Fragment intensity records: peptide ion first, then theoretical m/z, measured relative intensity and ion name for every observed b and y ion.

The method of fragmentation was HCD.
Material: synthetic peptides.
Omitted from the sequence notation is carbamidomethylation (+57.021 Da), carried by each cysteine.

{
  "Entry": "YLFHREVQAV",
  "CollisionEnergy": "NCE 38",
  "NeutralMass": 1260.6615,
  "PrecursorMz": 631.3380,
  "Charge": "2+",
  "peaks": [[118.086, 23, "y1"], [189.123, 16, "y2"], [277.155, 34, "b2"], [317.182, 2, "y3"], [359.195, 5, "b5²⁺"], [419.730, 5, "y7²⁺"], [423.716, 29, "b6²⁺"], [424.223, 14, "b3"], [473.251, 13, "b7²⁺"], [493.264, 2, "y8²⁺"], [537.280, 21, "b8²⁺"], [561.282, 4, "b4"], [572.799, 2, "b9²⁺"], [701.394, 31, "y6"], [717.383, 10, "b5"], [838.453, 59, "y7"], [846.426, 27, "b6"], [945.494, 21, "b7"], [985.521, 100, "y8"], [1073.553, 11, "b8"], [1098.605, 13, "y9"], [1144.590, 2, "b9"]]
}

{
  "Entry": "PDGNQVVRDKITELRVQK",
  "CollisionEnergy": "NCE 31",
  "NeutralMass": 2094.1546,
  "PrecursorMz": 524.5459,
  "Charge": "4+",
  "peaks": [[147.113, 33, "y1"], [213.087, 25, "b2"], [270.108, 3, "b3"], [275.171, 2, "y2"], [322.216, 33, "y5²⁺"], [374.240, 2, "y3"], [384.151, 3, "b4"], [386.737, 2, "y6²⁺"], [408.223, 4, "b11³⁺"], [437.261, 13, "y7²⁺"], [441.905, 3, "b12³⁺"], [462.612, 1, "y11³⁺"], [484.920, 1, "b13³⁺"], [491.241, 4, "b9²⁺"], [493.803, 8, "y8²⁺"], [495.635, 12, "y12³⁺"], [512.210, 4, "b5"], [528.658, 3, "y13³⁺"], [530.341, 5, "y4"], [555.289, 18, "b10²⁺"], [557.851, 4, "y9²⁺"], [571.344, 5, "y14³⁺"], [574.648, 6, "b15³⁺"], [607.671, 3, "b16³⁺"], [609.358, 5, "y15³⁺"], [611.278, 2, "b6"], [611.831, 8, "b11²⁺"], [615.364, 3, "y10²⁺"], [628.366, 60, "y16³⁺"], [643.425, 11, "y5"], [650.357, 14, "b17³⁺"], [662.354, 3, "b12²⁺"], [666.708, 100, "y17³⁺"], [693.415, 4, "y11²⁺"], [726.876, 6, "b13²⁺"], [742.949, 8, "y12²⁺"], [772.468, 11, "y6"], [792.483, 6, "y13²⁺"], [856.513, 8, "y14²⁺"], [873.515, 23, "y7"], [986.599, 5, "y8"]]
}

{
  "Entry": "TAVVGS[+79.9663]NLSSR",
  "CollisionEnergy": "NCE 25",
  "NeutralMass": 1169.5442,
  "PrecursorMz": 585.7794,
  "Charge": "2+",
  "peaks": [[173.092, 47, "b2"], [175.119, 3, "y1"], [262.151, 6, "y2"], [272.160, 79, "b3"], [371.229, 24, "b4"], [428.250, 3, "b5"], [450.203, 10, "y8²⁺"], [499.737, 33, "y9²⁺"], [535.255, 3, "y10²⁺"], [576.310, 9, "y5"], [743.308, 14, "y6"], [800.330, 100, "y7"], [899.398, 71, "y8"], [998.467, 17, "y9"]]
}